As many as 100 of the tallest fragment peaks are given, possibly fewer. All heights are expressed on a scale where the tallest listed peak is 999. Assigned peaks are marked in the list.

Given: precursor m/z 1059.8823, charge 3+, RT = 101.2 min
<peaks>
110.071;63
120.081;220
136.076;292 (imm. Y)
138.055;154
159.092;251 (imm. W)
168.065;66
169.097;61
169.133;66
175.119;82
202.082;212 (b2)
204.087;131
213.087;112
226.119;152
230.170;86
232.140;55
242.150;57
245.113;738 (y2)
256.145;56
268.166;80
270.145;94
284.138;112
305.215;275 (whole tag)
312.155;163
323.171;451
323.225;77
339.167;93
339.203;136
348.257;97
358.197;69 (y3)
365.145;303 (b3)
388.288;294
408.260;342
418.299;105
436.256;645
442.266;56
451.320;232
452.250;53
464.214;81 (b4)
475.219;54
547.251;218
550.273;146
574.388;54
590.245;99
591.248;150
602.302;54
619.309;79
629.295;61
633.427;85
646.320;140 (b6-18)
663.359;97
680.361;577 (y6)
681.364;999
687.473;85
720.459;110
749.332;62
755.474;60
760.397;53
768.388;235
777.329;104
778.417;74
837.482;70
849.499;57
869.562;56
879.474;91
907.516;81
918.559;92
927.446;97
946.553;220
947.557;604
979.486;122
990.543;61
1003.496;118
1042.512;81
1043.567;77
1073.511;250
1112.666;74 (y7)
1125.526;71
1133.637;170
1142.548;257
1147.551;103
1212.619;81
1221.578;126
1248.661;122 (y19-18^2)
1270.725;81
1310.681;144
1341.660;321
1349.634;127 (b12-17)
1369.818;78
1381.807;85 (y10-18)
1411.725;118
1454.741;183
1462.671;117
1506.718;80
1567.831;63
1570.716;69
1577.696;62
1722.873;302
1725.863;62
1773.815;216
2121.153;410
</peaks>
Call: SNYVSLLPDVYDWPESSLK(tmtpro)PPQIPE (very likely)
Precursor error: +0.3 ppm
Bonds covered: 7 of 24
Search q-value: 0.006
Species: Rattus norvegicus
Observed mass: 3176.625 Da

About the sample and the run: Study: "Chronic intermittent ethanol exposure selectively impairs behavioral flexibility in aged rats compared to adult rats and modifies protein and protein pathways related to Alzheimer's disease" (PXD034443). Sample organism: Rattus norvegicus. Conditions of this sample: material: hippocampus; time: young adult (8 weeks old at start); tmt mix: ethanol gavage and water gavage rats; fraction: 22. Digestion was done with trypsin. Instrument: Q Exactive HF.